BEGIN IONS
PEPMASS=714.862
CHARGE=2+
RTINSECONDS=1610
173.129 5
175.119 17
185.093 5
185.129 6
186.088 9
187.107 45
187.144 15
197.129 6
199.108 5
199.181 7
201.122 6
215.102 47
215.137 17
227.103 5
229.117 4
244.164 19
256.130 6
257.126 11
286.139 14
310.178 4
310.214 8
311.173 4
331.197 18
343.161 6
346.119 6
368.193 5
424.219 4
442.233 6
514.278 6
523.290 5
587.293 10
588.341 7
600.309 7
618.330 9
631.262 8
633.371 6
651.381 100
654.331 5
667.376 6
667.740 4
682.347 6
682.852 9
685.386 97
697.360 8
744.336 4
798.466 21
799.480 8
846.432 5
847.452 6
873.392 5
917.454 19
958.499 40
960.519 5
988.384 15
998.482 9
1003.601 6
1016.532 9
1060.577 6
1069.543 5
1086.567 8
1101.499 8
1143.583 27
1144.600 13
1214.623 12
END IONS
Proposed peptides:
* DVAGQC(+57.02)LPGSLSPK (secure, 99%)
Modifications: carbamidomethylation on C6
Elemental formula: C60H101N17O21S
Calculated mass: 1427.7079 Da
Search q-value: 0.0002
Protein: Subtilisin-like protease SBT5.6 (LOC107785766, A0A1S3ZDS6)
Position in protein: 404-417
Neutral mass: 1427.709 Da
Order taken from the database: D1-V2, G9-L11, P13-K14
Fragment ions:
685.386 → y7
215.102 → b2
187.107 → a2
958.499 → y9
1143.583 → y11
798.466 → y8
244.164 → y2
331.197 → y3
286.139 → b3
1214.623 → y12
257.126 → internal AGQ
186.088 → internal GQ
1086.567 → y10
631.262 → b6
588.341 → y6
514.278 → y5-NH3
201.122 → internal SL
346.119 → internal GQC(+57.02)
343.161 → b4
667.376 → y7-H2O
442.233 → internal PGSLS
185.093 → internal SP
173.129 → internal SL-CO
1069.543 → y10-NH3
744.336 → b7

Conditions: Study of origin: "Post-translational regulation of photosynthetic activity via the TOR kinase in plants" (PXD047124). Derived from Nicotiana benthamiana. The study asks how TOR kinase regulates the chloroplast ppGpp synthase RSH3. Proteomic runs in Nicotiana benthamiana leaves test proximity labelling of proteins by TurboID-LST8 against a TurboID-YFP control (with or without co-expressed RSH3-GFP, 30 min or 2 h biotin). They also map phosphosites on immunoprecipitated RSH3 N-terminal region-GFP after TOR inhibition with AZD-8055 or a mock control. Recorded for this sample: material: leaf; treatment: AZD-8055 (TOR inhibitor); dose: 10 µM. Protease: trypsin. Spectra were acquired by HCD fragmentation; the instrument was Q Exactive.